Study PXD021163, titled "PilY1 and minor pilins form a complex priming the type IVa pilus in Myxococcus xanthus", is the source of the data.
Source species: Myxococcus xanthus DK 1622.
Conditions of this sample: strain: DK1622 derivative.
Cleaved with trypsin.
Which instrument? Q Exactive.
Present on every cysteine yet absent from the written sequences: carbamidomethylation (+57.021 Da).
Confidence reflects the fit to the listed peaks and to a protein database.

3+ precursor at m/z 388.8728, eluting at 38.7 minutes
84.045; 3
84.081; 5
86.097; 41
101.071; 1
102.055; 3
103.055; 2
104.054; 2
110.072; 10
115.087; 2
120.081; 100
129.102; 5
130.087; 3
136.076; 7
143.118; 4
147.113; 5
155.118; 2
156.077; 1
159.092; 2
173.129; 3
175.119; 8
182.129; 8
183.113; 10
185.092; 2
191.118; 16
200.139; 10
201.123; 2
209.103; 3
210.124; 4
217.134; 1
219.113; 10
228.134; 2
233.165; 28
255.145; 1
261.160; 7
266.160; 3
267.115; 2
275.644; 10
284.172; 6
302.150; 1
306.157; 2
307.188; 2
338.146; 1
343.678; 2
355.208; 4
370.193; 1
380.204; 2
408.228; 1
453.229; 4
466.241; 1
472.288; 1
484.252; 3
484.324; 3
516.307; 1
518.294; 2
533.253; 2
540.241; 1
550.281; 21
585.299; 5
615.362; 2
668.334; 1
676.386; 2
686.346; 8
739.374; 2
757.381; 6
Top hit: FIFATTEAHK (prob. 99%)
Modified residues: none
Explained intensity: 69%
Bonds covered: 8 of 9
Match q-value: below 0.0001
From protein: DNA polymerase III subunit gamma/tau (dnaX, Q1DAZ7)
Protein positions: 152-161
Protein's organism: Myxococcus xanthus
Observed mass: 1163.597 Da
Peak assignments: imm F (120.081), imm L/I (86.097), a2 (233.165), int FA-CO (191.118), imm H (110.072), int FA (219.113), y6 (686.346), b2 (261.160), y2 (284.172), y7 (757.381), y1-H2O (129.102), imm K-NH3 (84.081), y1 (147.113), y5 (585.299), y3 (355.208), int AH (209.103), y1-NH3 (130.087), y4 (484.252), y2-H2O (266.160), imm E-H2O (84.045), imm E (102.055), y6 2+ (343.678), y7-H2O (739.374), b3 (408.228), y4-H2O (466.241), int EAH (338.146), y7-H2O 2+ (370.193), y6-H2O (668.334)